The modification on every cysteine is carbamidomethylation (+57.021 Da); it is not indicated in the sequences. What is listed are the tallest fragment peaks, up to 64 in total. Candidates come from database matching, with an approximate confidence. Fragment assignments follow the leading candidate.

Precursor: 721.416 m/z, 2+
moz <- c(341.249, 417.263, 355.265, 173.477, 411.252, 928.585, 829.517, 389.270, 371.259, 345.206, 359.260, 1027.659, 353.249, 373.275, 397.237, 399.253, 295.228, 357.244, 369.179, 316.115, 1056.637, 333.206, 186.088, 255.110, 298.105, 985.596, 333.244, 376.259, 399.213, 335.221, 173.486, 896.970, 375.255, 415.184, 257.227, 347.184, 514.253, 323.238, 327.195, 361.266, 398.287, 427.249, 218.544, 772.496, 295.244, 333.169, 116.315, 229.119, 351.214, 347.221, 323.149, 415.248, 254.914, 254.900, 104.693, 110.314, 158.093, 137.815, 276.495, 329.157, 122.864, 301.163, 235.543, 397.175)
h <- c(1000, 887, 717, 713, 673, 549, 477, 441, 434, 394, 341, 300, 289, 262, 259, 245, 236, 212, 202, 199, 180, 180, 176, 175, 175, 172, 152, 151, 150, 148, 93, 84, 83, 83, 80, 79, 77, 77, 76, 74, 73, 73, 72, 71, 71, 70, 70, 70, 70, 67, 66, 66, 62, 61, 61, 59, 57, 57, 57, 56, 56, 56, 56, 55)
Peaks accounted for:
298.105 → b3-18
316.115 → b3
397.175 → b4-18
415.184 → b4
514.253 → b5
772.496 → y8
829.517 → y9
928.585 → y10
1027.659 → y11
Ranking:
* EADVVVGAVLITGAK (confidence 0.90)
Molecular formula: C64H112N16O21 | Bond coverage: 5 of 14 | Organism: Nitratidesulfovibrio vulgaris

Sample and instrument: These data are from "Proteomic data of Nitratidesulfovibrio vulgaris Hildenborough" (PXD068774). The material is from Nitratidesulfovibrio vulgaris str. Hildenborough. Recorded for this sample: strain: Hildenborough DSM 644; material: whole cell pellet; treatment: no sulfamethoxazole; dose: 0 µM; medium: hydrogen, acetate, sulfate; time: day 31, late stationary phase; extract: tryptic digest of crude extract. Protease for the digest: trypsin. Which instrument and fragmentation? Orbitrap Fusion and HCD.